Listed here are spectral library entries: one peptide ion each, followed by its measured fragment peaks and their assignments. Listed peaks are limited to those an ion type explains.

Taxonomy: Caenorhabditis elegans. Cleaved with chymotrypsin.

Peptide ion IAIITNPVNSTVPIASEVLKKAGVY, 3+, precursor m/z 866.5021
157.13/12.9 = a2;
169.13/18.1 = internal PV-CO;
183.15/8.0 = internal PI-CO;
185.13/56.9 = b2;
197.13/16.1 = internal PV;
199.18/11.1 = internal II-CO;
211.14/7.5 = internal PI;
215.14/7.3 = internal IT;
216.10/10.1 = internal TN;
227.18/5.2 = internal II;
228.13/4.6 = internal AGV;
282.18/9.7 = internal PIA;
298.21/38.3 = b3;
310.21/5.2 = internal VPI;
311.17/37.2 = internal NPV;
328.22/4.5 = internal IIT;
329.18/4.3 = internal ITN;
381.25/12.6 = internal VPIA;
398.20/8.8 = internal PVNS;
399.26/7.9 = internal AIIT;
494.34/5.1 = b5-H2O;
498.26/11.1 = internal PIASE;
537.30/13.0 = y5;
597.33/19.3 = internal PIASEV;
665.40/13.5 = y6;
778.49/12.6 = y7;
831.48/4.5 = y16²⁺;
877.55/6.8 = y8;
888.50/7.3 = y17²⁺;
1093.63/12.9 = y10;
1164.67/12.9 = y11;
1374.80/100.0 = y13;
1473.87/9.0 = y14;
1661.95/4.3 = y16;
1972.11/8.8 = y19
Certainty: good, 95%